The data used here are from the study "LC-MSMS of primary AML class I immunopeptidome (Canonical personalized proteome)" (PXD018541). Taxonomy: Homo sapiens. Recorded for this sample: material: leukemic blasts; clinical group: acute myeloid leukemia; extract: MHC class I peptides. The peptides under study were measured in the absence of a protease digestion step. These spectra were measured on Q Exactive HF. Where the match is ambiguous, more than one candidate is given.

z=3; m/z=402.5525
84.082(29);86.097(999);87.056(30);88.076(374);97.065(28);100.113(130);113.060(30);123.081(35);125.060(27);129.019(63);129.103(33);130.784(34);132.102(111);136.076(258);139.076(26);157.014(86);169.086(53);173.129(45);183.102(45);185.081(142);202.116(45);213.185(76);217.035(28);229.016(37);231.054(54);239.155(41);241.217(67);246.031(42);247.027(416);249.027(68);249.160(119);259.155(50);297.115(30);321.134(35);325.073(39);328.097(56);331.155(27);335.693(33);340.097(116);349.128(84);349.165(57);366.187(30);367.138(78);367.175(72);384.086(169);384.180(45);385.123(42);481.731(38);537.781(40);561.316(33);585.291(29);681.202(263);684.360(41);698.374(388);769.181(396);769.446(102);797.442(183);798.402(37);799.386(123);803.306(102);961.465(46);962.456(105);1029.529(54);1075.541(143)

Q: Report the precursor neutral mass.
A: The m/z less the proton mass (1.00728), all multiplied by 3, is 1204.636 Da.

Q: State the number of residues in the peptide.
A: The peptide has 9 residues.

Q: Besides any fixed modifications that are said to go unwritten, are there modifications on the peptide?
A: Modifications to report: none.

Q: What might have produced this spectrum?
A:
1. IYQRHVYNL (prob. 95%)

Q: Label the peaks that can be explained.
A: 86.097 imm(L/I); 87.056 imm(N); 132.102 y1; 136.076 imm(Y); 249.160 a2; 537.781 b8(2+); 561.316 b4; 585.291 internal-YQRH; 698.374 b5; 769.446 a6; 797.442 b6; 1075.541 y8-NH3

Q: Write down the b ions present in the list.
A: b4, b5, b6 and b8.